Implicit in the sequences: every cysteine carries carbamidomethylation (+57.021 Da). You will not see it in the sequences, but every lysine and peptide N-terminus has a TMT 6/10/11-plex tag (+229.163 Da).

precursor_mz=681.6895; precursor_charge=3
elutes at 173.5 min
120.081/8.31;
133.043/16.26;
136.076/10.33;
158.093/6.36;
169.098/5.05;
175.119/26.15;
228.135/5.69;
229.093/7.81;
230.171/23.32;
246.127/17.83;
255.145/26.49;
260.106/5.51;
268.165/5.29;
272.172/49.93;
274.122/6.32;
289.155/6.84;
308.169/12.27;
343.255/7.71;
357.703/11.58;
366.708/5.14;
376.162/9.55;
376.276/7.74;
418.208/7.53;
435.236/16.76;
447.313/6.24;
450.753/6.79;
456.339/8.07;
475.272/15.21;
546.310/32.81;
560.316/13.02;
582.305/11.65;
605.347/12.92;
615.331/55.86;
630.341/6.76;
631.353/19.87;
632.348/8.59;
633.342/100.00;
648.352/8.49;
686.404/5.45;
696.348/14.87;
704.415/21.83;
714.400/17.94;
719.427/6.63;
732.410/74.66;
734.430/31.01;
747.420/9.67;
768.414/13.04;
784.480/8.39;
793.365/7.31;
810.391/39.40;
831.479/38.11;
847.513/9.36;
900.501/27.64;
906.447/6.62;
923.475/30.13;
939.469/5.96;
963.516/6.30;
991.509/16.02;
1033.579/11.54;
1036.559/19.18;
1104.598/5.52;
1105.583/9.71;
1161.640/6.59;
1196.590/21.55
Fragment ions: -
Proposed peptides: unassigned
Measured neutral mass: 2042.047 Da

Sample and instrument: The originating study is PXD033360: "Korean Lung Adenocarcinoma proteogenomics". The sample was taken from Homo sapiens. Sample conditions: material: lung tissue; clinical group: never-smoker lung adenocarcinoma without EGFR or ALK alteration; extract: tryptic peptides, high-pH reversed-phase fraction, global proteome; fraction: 24. Proteolysis was carried out with trypsin. Note that the data were acquired on Q Exactive with HCD fragmentation.